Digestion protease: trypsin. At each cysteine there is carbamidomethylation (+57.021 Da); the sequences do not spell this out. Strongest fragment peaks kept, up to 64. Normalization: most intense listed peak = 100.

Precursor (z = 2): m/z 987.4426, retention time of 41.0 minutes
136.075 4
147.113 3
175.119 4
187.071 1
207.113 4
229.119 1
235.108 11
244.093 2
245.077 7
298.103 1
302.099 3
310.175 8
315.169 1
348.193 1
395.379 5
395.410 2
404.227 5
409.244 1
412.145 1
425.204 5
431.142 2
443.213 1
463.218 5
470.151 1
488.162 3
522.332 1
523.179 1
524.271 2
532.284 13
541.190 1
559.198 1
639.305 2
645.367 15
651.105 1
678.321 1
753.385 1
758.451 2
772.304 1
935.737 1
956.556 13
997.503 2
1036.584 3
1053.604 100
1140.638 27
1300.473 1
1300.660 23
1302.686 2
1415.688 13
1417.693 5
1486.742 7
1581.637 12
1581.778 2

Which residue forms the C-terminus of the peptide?
Arginine [R].

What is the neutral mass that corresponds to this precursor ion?
Evaluating 2 × (m/z − 1.00728) gives 1972.871 Da.

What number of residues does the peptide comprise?
Length: 18 residues.

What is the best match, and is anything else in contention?
* GGEDEADCSPPTIIQTQR (prob. 0.90)

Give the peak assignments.
- y1, 175.119
- int GE, 187.071
- b3, 244.093
- int ED, 245.077
- int GED, 302.099
- y3, 404.227
- int PPTI, 409.244
- int GEDE, 431.142
- b5-H2O, 470.151
- b5, 488.162
- int PPTII, 522.332
- y4, 532.284
- b6-H2O, 541.190
- b6, 559.198
- y5, 645.367
- y6, 758.451
- y8, 956.556
- y9-NH3, 1036.584
- y9, 1053.604
- y10, 1140.638
- y11, 1300.660
- y12, 1415.688
- y13, 1486.742

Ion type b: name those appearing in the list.
b3, b5 and b6.

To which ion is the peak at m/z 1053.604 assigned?
The ion observed at m/z 1053.604 is y9. It represents the last 9 residues (PPTIIQTQR), charge 1+.